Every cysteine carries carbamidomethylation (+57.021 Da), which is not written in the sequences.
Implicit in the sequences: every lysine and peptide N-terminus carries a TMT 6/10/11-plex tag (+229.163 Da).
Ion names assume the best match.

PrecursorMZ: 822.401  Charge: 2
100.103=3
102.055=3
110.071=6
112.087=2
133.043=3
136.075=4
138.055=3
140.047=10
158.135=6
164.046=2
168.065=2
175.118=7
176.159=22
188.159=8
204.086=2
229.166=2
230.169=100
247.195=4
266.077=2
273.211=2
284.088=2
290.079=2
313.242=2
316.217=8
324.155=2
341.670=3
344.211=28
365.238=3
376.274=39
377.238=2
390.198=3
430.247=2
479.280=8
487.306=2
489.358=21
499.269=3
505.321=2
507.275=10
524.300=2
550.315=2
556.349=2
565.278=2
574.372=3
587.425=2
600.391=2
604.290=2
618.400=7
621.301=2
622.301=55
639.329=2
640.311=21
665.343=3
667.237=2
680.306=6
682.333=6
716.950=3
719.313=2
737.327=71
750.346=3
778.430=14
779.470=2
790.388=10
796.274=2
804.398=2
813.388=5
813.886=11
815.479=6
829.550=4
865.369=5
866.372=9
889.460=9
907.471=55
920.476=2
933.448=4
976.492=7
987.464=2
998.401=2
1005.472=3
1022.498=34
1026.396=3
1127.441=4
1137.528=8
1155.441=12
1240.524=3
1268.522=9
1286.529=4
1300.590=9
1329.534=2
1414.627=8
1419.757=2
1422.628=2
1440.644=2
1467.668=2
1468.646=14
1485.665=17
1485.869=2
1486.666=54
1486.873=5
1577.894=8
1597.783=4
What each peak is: 102.055 -> imm. E | 133.043 -> imm. C(cam) | 136.075 -> imm. Y | 230.169 -> intact tag | 290.079 -> internal EC | 316.217 -> a1 | 344.211 -> b1 | 376.274 -> y1 | 479.280 -> a2 | 489.358 -> y2 | 507.275 -> b2 | 600.391 -> y3-H2O | 604.290 -> b3-H2O | 618.400 -> y3 | 622.301 -> b3 | 719.313 -> b4-H2O | 737.327 -> b4 | 778.430 -> y4 | 813.388 -> prec-H2O++ | 813.886 -> prec-NH3++ | 866.372 -> b5 | 889.460 -> y5-H2O | 907.471 -> y5 | 998.401 -> a6 | 1005.472 -> y6-NH3 | 1022.498 -> y6 | 1026.396 -> b6 | 1127.441 -> a7 | 1137.528 -> y7 | 1155.441 -> b7 | 1240.524 -> a8 | 1268.522 -> b8 | 1300.590 -> y8
ID: NYDN(+0.98)ECELK
Estimated confidence: very high, 99%
Backbone bonds with an ion: 8 of 8
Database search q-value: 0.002

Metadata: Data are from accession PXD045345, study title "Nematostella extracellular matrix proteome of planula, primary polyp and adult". Sample from Nematostella vectensis. The sample: material: decellularized mesoglea (extracellular matrix). The digest was prepared with trypsin. The mass spectrometer was Q Exactive.